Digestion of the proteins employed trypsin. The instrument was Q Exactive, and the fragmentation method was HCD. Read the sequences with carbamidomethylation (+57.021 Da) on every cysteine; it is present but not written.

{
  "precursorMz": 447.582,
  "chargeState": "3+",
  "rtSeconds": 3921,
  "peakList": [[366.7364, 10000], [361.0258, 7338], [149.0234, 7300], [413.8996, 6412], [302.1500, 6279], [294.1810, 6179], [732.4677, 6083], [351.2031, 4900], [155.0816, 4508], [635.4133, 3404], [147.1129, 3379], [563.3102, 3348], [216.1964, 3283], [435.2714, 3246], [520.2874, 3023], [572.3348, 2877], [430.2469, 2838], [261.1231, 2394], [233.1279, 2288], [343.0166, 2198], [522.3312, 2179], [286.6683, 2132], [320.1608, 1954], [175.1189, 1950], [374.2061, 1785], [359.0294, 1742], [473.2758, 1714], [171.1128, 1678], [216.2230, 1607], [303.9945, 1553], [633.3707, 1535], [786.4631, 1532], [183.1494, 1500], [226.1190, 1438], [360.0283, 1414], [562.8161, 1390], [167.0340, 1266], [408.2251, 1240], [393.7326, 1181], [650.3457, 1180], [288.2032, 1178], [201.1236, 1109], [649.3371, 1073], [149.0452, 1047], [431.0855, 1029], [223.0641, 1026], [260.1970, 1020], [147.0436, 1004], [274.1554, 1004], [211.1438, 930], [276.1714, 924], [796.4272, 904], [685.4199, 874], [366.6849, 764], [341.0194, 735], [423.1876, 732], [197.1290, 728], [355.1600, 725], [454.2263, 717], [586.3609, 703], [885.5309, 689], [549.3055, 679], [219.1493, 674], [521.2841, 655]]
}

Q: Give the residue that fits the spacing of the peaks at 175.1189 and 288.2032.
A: The gap is 113.0843, which matches leucine or isoleucine (L/I), residue mass 113.0841.

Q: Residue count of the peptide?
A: Its length is 11 residues.

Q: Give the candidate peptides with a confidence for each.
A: TPQEVTLHFLR (prob. 0.99)

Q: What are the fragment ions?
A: y10+++ 413.8996 | y9-NH3++ 563.3102 | y3 435.2714 | y4 572.3348 | y4++ 286.6683 | y1 175.1189 | a2 171.1128 | y6 786.4631 | y9-H2O++ 562.8161 | y6++ 393.7326 | y2 288.2032 | y5 685.4199 | y7 885.5309
Likely interfering peptide: YPLYVLK/2 at m/z 448.27, with y1 147.1129 | y2 260.1970 | b2 261.1231 | b3 374.2061 | y4 522.3312 | y5 635.4133 | y6 732.4677